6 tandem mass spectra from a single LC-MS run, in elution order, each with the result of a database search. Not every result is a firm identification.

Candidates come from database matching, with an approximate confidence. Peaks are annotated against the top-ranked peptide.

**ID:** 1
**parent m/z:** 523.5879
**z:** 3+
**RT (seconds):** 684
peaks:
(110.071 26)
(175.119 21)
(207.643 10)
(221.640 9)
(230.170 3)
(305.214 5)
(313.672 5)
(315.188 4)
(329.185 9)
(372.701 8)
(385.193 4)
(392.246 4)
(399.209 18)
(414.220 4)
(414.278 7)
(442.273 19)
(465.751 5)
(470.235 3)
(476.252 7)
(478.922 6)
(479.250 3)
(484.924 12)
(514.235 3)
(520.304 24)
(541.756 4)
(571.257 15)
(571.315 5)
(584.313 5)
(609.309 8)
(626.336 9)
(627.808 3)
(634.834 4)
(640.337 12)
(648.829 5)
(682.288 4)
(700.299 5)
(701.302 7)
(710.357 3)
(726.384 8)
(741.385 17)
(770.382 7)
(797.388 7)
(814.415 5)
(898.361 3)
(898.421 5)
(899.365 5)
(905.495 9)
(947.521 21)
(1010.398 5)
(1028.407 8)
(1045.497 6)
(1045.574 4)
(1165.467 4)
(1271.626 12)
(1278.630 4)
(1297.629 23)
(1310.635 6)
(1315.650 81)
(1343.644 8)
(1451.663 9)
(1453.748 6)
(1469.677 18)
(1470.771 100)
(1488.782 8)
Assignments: 175.119 is y1+, 392.246 is b1+, 520.304 is b2+, 329.185 is b3++, 372.701 is b4++, 626.336 is y5-H3PO4+, 313.672 is y5-H3PO4++, 814.415 is y7-H3PO4+, 640.337 is b3-NH3+, 726.384 is b4-H2O+, 414.220 is b5-H2O++, 584.313 is b8-H3PO4++, 648.829 is b9-H3PO4++, 110.071 is imm. H, 305.214 is cleaved tag
Assignment: [TMTpro]-SQHSTPS[Phospho]RER 0.80; or [TMTpro]-SQHST[Phospho]PSRER 0.15
Same sequence; the site is what is uncertain.
Protein match: Mitogen-activated protein kinase kinase kinase 20 (Map3k20, Q9ESL4) | Position in protein: 700-709 | Protein's organism: Mus musculus

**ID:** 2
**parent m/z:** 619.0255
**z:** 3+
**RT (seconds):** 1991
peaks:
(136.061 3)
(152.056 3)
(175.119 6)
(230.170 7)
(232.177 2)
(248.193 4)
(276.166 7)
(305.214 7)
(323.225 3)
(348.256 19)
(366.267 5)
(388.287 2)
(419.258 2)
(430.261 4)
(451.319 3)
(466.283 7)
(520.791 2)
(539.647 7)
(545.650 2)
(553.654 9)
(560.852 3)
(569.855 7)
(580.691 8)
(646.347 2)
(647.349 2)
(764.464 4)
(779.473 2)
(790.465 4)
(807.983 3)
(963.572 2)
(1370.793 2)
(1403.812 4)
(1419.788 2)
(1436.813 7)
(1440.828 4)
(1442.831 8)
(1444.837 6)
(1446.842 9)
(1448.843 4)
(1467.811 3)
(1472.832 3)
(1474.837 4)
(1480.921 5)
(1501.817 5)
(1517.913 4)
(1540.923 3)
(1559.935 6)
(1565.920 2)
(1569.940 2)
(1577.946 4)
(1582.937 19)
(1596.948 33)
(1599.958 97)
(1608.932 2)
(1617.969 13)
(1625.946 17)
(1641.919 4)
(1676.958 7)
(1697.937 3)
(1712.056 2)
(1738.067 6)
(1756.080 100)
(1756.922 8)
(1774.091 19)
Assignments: 175.119 is y1+, 276.166 is y2+, 1436.813 is y6+, 419.258 is b1+, 790.465 is b5++, 1419.788 is y6-NH3+, 305.214 is cleaved tag
Assignment: [TMTpro]-NK[TMTpro]S[Phospho]K[TMTpro]ETR 0.90
Mods: a TMTpro tag on the N-terminus, a TMTpro tag on K2, phosphorylation on S3 and a TMTpro tag on K4 | Protein match: RNA-binding protein 28 (Rbm28, Q8CGC6) | Position in protein: 84-90 | Protein's organism: Mus musculus

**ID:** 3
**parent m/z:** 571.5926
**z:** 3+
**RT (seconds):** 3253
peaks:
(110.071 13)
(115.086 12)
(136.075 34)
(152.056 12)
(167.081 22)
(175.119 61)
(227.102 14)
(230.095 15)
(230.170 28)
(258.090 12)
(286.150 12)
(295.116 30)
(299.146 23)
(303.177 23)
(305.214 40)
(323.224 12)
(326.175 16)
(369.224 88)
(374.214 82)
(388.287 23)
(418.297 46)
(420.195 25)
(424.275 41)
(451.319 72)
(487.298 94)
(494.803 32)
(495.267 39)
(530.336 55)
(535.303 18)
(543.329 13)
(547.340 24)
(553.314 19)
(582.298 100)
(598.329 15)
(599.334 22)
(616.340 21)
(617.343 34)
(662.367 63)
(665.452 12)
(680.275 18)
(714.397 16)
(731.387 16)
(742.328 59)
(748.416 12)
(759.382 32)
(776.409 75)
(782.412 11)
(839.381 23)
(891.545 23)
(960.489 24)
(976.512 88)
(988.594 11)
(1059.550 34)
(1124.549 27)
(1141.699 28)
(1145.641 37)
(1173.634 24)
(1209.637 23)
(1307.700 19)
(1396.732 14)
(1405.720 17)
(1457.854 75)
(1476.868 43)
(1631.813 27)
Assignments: 175.119 is y1+, 369.224 is y3+, 680.275 is y6+, 418.297 is b1+, 547.340 is b2+, 662.367 is b3+, 776.409 is b4+, 495.267 is y5-H3PO4+, 582.298 is y6-H3PO4+, 742.328 is y7-H3PO4+, 839.381 is y8-H3PO4+, 420.195 is y8-H3PO4++, 759.382 is b4-NH3+, 748.416 is a4+, 305.214 is cleaved tag
Assignment: [TMTpro]-LEDNPC[Carbamidomethyl]SGS[Phospho]PPR 0.99
Mods: a TMTpro tag on the N-terminus, carbamidomethylation on C6 and phosphorylation on S9 | Protein match: CTD small phosphatase-like protein 2 (Ctdspl2, Q8BG15) | Position in protein: 126-137 | Protein's organism: Mus musculus

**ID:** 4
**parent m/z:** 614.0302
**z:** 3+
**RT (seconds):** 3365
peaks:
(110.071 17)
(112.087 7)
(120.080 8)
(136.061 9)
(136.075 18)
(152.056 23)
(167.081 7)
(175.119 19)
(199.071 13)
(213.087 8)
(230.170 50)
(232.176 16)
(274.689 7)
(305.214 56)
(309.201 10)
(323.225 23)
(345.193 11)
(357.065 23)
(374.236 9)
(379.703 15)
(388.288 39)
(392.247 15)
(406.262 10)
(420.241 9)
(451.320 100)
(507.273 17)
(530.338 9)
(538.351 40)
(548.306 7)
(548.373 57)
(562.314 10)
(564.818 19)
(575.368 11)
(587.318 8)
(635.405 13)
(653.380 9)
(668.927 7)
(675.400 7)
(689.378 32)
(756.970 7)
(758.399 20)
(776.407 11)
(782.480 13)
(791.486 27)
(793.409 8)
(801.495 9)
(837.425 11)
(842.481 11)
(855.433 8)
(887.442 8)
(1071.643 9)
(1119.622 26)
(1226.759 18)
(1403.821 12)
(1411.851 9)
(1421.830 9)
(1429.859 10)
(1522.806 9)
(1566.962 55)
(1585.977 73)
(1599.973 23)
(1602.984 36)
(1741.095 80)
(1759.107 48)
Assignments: 451.320 is y1+, 548.373 is y2+, 274.689 is y2++, 635.405 is y3+, 406.262 is b1+, 309.201 is y3-H2O++, 668.927 is y7-H3PO4++, 562.314 is b3-H3PO4+, 675.400 is b4-H3PO4+, 305.214 is cleaved tag
Assignment: [TMTpro]-TS[Phospho]SIK[TMTpro]SPK[TMTpro] 0.70; or [TMTpro]-TSS[Phospho]IK[TMTpro]SPK[TMTpro] 0.30
Same sequence; the site is what is uncertain.
Protein match: LIM domain and actin-binding protein 1 (Lima1, Q9ERG0) | Position in protein: 597-604 | Protein's organism: Mus musculus

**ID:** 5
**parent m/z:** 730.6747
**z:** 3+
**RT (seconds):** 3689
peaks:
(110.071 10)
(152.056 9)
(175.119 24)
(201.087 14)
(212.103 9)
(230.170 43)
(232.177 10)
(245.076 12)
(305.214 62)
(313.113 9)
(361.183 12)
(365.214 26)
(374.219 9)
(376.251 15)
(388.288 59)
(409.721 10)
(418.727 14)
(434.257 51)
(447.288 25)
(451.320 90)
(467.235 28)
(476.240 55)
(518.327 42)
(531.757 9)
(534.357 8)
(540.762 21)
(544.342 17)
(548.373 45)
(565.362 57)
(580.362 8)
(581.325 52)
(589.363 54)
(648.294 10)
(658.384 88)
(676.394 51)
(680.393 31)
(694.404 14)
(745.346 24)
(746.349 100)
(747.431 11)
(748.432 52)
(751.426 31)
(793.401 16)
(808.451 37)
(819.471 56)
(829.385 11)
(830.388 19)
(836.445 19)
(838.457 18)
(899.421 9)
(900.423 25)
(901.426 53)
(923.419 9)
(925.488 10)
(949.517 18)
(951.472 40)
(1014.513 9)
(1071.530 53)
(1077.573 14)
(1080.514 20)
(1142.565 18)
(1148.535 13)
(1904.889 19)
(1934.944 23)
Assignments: 451.320 is y1+, 565.362 is y2+, 694.404 is y3+, 751.426 is y4+, 838.457 is y5+, 925.488 is y6+, 434.257 is b1+, 581.325 is b2+, 680.393 is b3+, 676.394 is y3-H2O+, 829.385 is b4-H2O+, 836.445 is b5-H3PO4+, 951.472 is b6-H3PO4+, 1080.514 is b7-H3PO4+, 305.214 is cleaved tag
Assignment: [TMTpro]-EFVS[Phospho]SDESSSGENK[TMTpro] 0.70; or [TMTpro]-EFVSS[Phospho]DESSSGENK[TMTpro] 0.30
Same sequence; the site is what is uncertain.
Protein match: FACT complex subunit SSRP1 (Ssrp1, Q08943) | Position in protein: 664-677 | Protein's organism: Mus musculus

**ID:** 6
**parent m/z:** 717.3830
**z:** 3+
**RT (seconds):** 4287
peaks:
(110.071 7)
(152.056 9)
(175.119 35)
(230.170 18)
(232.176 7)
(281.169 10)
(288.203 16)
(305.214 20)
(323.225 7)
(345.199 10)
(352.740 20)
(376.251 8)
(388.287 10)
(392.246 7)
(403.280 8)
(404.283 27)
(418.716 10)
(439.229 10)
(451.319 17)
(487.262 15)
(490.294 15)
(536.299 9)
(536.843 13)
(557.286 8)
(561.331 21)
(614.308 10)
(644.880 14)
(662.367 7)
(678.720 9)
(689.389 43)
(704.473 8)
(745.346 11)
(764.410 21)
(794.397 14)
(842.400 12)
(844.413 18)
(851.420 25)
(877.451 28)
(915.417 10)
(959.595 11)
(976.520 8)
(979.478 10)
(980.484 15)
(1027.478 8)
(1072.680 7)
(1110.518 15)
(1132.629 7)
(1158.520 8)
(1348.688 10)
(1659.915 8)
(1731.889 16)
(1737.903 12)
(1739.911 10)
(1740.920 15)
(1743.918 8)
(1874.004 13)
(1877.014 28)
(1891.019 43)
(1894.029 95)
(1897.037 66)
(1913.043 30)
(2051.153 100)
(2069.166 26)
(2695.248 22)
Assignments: 175.119 is y1+, 704.473 is y3+, 352.740 is y3++, 392.246 is b1+, 536.299 is b3+, 764.410 is b5+, 980.484 is b7+, 959.595 is y6-H3PO4+, 1072.680 is y7-H3PO4+, 536.843 is y7-H3PO4++, 644.880 is y9-H3PO4++, 1348.688 is b11-H3PO4+, 305.214 is cleaved tag
Assignment: [TMTpro]-SGSLDSELSVS[Phospho]PK[TMTpro]R 0.80; or [TMTpro]-SGSLDSELS[Phospho]VSPK[TMTpro]R 0.20
Same sequence; the site is what is uncertain.
Protein match: A-kinase anchor protein 13 (Akap13, E9Q394) | Position in protein: 2682-2695 | Protein's organism: Mus musculus
Probably mixed in: [TMTpro]-AGGAQMGVMQGPMGPM[Oxidation]GPR, charge 3, m/z 717.35; its peaks: 490.294 is b3+, 561.331 is b4+, 689.389 is b5+, 877.451 is b7+, 915.417 is y9+, 976.520 is b8+

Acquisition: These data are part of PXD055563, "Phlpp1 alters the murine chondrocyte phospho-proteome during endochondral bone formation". Origin (species): Mus musculus. Conditions of this sample: material: chondrocytes; extract: phosphopeptide enriched (Fe-NTA); fraction: 08. The digesting enzyme was trypsin. The spectra were recorded on Orbitrap Fusion Lumos.